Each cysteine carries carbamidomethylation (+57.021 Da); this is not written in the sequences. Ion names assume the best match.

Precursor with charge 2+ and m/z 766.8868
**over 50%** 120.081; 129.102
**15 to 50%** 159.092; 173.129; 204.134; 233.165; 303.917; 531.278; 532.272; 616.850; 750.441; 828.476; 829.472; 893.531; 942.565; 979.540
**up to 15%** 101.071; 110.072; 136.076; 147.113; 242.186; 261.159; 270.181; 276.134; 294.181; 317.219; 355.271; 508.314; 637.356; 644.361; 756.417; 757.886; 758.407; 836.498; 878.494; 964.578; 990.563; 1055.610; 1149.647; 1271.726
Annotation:
ion	m/z
y1 +K	147.113
y2 +G	204.134
y3 +L	317.219
y9	990.563
y1-H2O	129.102
parent-H2O++	757.886
imm Q	101.071
imm H	110.072
imm F	120.081
Shortlist: {"FEEHTQSPIFLGK": "fair"}
Measured neutral mass: 1531.759 Da

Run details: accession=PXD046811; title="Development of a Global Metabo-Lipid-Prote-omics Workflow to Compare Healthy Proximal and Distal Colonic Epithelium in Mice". The sample material stems from Mus musculus. Conditions of this sample: genotype: wild type; health: healthy. Protein digestion was performed with trypsin. Which instrument and fragmentation? Q Exactive HF-X and HCD.